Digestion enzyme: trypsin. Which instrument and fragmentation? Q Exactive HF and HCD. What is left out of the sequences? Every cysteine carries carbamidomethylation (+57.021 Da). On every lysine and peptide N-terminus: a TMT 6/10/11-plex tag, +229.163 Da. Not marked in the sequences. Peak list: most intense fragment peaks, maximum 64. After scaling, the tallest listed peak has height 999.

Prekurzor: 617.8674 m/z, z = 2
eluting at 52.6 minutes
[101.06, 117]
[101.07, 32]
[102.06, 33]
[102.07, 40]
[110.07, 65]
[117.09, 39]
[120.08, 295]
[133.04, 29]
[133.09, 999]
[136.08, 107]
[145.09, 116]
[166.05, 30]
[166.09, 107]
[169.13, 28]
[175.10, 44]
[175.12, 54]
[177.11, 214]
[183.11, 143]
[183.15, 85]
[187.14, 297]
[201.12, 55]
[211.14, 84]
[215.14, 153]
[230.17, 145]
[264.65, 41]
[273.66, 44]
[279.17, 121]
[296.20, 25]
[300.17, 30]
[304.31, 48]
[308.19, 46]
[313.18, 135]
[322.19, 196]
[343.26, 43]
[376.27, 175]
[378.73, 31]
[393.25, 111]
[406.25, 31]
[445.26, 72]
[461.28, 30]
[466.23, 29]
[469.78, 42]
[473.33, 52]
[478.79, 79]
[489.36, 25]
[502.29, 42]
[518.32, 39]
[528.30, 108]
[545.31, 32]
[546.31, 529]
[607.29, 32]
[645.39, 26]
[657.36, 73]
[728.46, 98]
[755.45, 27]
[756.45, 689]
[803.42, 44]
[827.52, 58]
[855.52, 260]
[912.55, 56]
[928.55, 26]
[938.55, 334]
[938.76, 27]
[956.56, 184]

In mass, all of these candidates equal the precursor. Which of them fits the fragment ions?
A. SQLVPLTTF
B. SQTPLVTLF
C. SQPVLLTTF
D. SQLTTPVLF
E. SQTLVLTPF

B fits best.

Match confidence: firm, 99%
Peak annotations: 101.07: immonium Q, 120.08: immonium F, 166.09: y1, 230.17: whole tag, 279.17: y2, 445.26: b2, 461.28: y4-H2O, 518.32: a3, 528.30: b3-H2O, 546.31: b3, 756.45: b5, 827.52: a6, 855.52: b6, 938.55: b7-H2O, 956.56: b7